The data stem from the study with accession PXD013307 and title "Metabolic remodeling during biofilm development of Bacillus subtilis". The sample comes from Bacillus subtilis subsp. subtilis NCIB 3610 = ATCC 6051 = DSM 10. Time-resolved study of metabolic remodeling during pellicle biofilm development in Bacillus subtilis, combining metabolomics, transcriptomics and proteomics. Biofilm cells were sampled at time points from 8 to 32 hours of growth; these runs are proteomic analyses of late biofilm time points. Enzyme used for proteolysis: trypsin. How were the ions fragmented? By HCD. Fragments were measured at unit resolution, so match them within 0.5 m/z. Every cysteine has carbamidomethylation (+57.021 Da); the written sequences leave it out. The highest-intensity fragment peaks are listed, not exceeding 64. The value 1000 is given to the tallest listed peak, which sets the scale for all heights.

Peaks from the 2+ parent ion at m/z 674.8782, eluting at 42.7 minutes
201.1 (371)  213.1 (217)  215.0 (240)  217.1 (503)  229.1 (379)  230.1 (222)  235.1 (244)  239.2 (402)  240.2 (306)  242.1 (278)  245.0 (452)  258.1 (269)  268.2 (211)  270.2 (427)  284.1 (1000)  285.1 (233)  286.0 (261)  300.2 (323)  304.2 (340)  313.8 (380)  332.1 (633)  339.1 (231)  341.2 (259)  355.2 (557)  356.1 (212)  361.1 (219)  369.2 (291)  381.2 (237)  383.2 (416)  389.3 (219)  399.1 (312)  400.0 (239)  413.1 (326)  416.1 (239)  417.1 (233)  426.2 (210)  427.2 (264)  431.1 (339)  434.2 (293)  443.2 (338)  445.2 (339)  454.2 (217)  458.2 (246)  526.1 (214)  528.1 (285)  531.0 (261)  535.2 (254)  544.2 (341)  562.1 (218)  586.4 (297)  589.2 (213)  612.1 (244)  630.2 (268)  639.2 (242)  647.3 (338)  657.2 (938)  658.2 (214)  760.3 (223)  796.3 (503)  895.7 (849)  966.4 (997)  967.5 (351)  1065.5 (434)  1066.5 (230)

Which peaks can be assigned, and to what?
434.2 y4; 535.2 y5; 796.3 y7; 399.1 y7²⁺; 966.4 y9; 1065.5 y10; 284.1 b3; 383.2 b4; 454.2 b5; 258.1 y2-H2O; 416.1 y4-H2O; 426.2 a5; 967.5 y9 isotope; 1066.5 y10 isotope

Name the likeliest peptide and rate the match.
{"LAVVAVNFTSAEK": 0.99}